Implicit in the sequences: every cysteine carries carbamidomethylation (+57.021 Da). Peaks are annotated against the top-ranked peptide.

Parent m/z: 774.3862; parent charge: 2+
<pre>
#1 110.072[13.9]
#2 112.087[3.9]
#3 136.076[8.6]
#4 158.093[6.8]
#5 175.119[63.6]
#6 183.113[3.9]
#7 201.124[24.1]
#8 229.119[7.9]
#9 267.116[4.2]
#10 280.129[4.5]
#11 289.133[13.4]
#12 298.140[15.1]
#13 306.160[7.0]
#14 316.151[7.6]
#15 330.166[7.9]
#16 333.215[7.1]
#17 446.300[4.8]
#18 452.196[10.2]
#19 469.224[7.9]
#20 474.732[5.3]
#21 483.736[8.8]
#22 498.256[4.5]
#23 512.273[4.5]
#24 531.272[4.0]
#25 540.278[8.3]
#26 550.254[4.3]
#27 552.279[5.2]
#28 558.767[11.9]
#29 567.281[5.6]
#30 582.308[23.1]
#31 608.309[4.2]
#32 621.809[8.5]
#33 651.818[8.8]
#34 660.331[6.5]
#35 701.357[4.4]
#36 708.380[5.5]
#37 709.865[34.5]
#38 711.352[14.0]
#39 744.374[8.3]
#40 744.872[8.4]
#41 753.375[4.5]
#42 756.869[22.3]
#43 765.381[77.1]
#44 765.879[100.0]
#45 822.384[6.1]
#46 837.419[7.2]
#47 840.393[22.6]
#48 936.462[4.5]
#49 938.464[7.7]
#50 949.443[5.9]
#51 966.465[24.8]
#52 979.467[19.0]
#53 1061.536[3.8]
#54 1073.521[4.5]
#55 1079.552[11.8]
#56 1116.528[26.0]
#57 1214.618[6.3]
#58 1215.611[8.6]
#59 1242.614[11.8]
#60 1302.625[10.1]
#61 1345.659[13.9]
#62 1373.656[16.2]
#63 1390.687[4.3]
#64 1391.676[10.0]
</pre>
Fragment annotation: 175.119 y1 +R; 306.160 y2 +M; 469.224 y3 +Y; 582.308 y4 +I; 711.352 y5 +E; 840.393 y6 +E; 567.281 y8++ +HR; 660.331 y10++ +SV; 709.865 y11++ +V; 229.119 b2 +EV; 316.151 b3 +S; 552.279 b5 +VH; 708.380 b6 +R; 837.419 b7 +E; 966.465 b8 +E; 483.736 b8++; 1079.552 b9 +I; 540.278 b9++; 1242.614 b10 +Y; 621.809 b10++; 1373.656 b11 +M; 158.093 y1-NH3; 289.133 y2-NH3; 452.196 y3-NH3; 822.384 y6-H2O; 979.467 y7-NH3; 1116.528 y8-NH3; 558.767 y8-NH3++; 1214.618 y9-H2O; 1302.625 y10-NH3; 651.818 y10-NH3++; 701.357 y11-NH3++; 298.140 b3-H2O; 949.443 b8-NH3; 474.732 b8-H2O++; 1061.536 b9-H2O; 531.272 b9-H2O++; 201.124 a2; 1345.659 a11; 765.381 precursor-H2O++; 765.879 precursor-NH3++; 110.072 immonium H; 112.087 immonium R-NH3; 136.076 immonium Y; 1215.611 y9-H2O 13C
First choice: EVSVHREEIYMR, confident, 99%
PTMs: none | Elemental formula: C66H106N20O21S | Explained intensity: 85% | Species: Vibrio cholerae | Order taken from the database: none

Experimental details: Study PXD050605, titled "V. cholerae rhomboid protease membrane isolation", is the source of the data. Organism of origin: Vibrio cholerae O1 biovar El Tor str. N16961. Recorded for this sample: strain: N16961; material: membrane fraction; fraction: gel band 10. Protease: trypsin. The mass spectrometer used for acquisition was Orbitrap Fusion Lumos.